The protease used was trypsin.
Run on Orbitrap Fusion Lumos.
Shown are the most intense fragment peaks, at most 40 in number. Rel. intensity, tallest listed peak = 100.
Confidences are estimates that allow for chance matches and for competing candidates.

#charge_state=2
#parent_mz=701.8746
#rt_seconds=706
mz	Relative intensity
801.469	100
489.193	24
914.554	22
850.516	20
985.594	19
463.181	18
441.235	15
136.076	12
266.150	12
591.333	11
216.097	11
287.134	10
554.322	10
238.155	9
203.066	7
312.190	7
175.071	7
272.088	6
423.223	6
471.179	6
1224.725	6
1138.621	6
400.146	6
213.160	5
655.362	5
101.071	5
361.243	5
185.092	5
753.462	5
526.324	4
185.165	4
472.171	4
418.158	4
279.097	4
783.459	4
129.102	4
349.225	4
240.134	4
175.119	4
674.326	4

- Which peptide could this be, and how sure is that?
  DSSQAIPITELTK
Probability: 0.99
Alternatives: none close

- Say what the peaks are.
  801.47 y7, 489.19 b5, 914.55 y8, 985.59 y9, 441.24 internal-PITE, 591.33 y5, 216.10 internal-SQ, 287.13 internal-SQA, 203.07 b2, 312.19 internal-PIT, 175.07 a2, 272.09 b3-18, 471.18 b5-18, 400.15 b4-18, 655.36 internal-PITELT, 101.07 Q immonium, 361.24 y3, 472.17 b5-17, 418.16 b4, 783.46 y7-18, 129.10 y1-18

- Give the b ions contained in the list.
  b2, b4 and b5.

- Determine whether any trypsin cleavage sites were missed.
  Zero.